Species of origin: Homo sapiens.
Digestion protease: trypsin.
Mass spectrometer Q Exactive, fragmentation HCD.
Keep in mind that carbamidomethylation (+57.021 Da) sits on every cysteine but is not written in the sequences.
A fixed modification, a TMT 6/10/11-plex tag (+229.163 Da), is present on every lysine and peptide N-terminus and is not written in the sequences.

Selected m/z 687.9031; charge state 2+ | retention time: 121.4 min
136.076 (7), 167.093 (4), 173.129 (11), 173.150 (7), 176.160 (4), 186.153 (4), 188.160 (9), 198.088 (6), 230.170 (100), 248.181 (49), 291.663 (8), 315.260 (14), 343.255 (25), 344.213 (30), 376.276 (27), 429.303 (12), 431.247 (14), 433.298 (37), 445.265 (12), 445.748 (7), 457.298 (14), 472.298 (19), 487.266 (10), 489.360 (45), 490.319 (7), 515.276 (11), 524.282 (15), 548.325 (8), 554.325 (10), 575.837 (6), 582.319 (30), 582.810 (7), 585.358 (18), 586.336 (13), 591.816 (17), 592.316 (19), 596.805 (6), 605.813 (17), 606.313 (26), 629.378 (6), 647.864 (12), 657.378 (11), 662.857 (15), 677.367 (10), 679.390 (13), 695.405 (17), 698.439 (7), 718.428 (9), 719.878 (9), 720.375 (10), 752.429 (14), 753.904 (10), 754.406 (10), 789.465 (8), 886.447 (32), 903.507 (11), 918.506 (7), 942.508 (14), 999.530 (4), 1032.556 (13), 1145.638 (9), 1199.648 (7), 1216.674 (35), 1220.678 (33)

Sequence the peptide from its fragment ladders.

The precursor's neutral mass is 1373.792 Da, given m/z 687.9031 and charge 2+.

y series (read from the C-terminus; start 19.018, water plus a proton):
y1 376.276: +357.258 = K(+229.16)
y2 489.360: +113.084 = L/I
y 718.428: +229.068 = possibly D + N
y 789.465: +71.037 = A
y 903.507: +114.042 = N
y 1032.556: +129.049 = E
Gap between the last y ion and the whole peptide (MH+): 342.24 = L/I with the terminal +229.16

The b series is read from the N-terminus and starts from a proton (1.007):
b1 343.255: +342.248 = L/I with the terminal +229.16
b2 472.298: +129.043 = E
b3 586.336: +114.038 = N
b4 657.378: +71.042 = A
b 886.447: +229.069 = possibly D + N
b 999.530: +113.083 = L/I
Taking water and the last b ion from MH+ leaves 357.26 = K(+229.16)

Putting the steps together: LENA<229.069>LK. This is not a full sequence. Leu and Ile weigh the same, so both are written L.

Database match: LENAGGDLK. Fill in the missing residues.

GGD weighs 229.070, for the gap of 229.069.
Calculated mass 1373.792 Da; observed 1373.792 Da.

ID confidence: 99%
Explained peaks:
cleaved tag	230.170
a1	315.260
b1	343.255
y1	376.276
b2	472.298
y2	489.360
b3	586.336
a4	629.378
b4	657.378
precursor-NH3^2	679.390
y5	718.428
y6	789.465
b7	886.447
y7	903.507
b8	999.530
y8	1032.556